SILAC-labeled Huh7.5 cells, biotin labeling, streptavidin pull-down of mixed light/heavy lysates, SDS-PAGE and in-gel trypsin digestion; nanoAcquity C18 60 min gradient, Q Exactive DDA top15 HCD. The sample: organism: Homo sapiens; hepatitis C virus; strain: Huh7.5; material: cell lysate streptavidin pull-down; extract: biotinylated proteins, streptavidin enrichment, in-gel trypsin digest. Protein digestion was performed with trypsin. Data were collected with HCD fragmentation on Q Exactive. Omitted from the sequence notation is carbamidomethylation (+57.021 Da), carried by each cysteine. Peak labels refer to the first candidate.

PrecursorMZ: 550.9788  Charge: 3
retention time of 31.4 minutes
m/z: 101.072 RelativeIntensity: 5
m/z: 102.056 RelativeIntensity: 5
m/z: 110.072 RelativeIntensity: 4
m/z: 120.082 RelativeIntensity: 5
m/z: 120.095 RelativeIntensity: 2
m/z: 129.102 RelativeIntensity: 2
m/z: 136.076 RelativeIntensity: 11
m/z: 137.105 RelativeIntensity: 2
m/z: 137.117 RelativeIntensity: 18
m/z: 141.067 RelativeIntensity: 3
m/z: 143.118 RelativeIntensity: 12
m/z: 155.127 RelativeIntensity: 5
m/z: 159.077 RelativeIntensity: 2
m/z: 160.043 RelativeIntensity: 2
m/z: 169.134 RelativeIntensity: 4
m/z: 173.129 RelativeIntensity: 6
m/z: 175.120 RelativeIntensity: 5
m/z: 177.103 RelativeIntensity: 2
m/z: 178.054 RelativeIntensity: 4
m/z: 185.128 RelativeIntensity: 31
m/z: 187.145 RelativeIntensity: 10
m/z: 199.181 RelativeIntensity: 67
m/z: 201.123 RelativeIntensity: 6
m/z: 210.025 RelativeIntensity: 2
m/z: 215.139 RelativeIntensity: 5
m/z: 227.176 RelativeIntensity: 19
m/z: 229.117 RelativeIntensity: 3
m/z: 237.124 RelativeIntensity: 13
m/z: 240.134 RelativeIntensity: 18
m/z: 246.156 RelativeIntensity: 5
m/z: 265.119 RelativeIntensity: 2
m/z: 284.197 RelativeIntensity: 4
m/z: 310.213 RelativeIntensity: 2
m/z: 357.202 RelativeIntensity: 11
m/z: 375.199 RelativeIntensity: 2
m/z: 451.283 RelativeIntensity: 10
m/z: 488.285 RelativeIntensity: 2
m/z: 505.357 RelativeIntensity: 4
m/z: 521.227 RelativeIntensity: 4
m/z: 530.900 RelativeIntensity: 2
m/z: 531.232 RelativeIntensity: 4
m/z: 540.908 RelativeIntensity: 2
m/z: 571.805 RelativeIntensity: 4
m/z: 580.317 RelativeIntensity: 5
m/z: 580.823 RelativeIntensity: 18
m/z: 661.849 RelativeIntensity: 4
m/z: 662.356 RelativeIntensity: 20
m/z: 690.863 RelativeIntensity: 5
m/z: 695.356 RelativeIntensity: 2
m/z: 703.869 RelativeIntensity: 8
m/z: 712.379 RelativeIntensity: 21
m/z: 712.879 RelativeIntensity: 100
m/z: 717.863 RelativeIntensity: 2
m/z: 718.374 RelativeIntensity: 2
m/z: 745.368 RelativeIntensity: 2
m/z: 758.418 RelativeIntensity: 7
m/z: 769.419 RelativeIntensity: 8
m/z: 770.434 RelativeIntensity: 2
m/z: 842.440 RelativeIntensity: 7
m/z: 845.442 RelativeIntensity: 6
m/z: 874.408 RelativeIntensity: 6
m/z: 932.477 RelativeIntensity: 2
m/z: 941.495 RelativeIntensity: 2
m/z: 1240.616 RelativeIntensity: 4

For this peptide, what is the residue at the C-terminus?
R (arginine).

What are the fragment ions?
185.13 is y1, 505.36 is y4, 451.28 is y7++, 580.82 is y10++, 662.36 is y11++, 712.88 is y12++, 769.42 is y13++, 227.18 is b2, 703.87 is y12-H2O++, 310.21 is b3-H2O, 199.18 is a2, 187.15 is internal-IT-CO, 215.14 is internal-IT, 237.12 is internal-TY-CO, 265.12 is internal-TY, 102.06 is imm(E), 136.08 is imm(Y)

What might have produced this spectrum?
LITYGSDR(+10.01)TEALK(+8.01)R(+10.01) 0.99